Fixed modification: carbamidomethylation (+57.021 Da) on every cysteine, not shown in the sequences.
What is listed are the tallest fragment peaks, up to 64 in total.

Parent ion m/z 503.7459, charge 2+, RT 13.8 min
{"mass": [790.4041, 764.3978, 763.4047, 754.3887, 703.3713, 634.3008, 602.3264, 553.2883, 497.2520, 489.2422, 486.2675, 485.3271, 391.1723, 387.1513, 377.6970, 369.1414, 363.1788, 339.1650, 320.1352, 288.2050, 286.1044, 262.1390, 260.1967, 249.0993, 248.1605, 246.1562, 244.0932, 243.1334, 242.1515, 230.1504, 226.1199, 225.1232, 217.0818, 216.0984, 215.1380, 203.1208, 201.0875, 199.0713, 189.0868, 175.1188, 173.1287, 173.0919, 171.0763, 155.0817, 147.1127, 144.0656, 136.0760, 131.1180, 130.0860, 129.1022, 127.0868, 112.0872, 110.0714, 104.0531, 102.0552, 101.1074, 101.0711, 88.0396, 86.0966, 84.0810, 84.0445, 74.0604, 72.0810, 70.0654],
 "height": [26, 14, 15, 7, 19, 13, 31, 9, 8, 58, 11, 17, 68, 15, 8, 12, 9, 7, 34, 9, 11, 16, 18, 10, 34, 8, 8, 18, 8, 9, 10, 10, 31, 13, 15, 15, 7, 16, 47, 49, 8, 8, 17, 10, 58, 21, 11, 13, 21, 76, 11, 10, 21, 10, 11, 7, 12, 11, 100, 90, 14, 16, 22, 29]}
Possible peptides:
1. DTSTIGQER | very strong
Modifications: none
Calculated mass: 1005.4727 Da
Explained intensity: 35%
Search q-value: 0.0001
Species: Mus musculus
Residues the ladder does not order: D1-T2, G6-E8
Assignments: {"imm(T)": 74.0604, "imm(E-H2O)": 84.0445, "imm(L/I)": 86.0966, "a1": 88.0396, "imm(Q)": 101.0711, "imm(E)": 102.0552, "imm(R-NH3)": 112.0872, "y1": 175.1188, "a2": 189.0868, "b2-H2O": 199.0713, "b2": 217.0818, "b3-H2O": 286.1044, "b4-H2O": 387.1513, "y4": 489.2422, "y5": 602.3264, "y6": 703.3713, "y7": 790.4041}

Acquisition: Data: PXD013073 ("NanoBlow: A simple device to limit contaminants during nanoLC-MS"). Origin (species): Mus musculus. Sample conditions: material: brain tryptic digest; dose: 100 ng peptide injected. Digestion of the proteins employed trypsin. Precursors were fragmented using HCD; instrument: Q Exactive.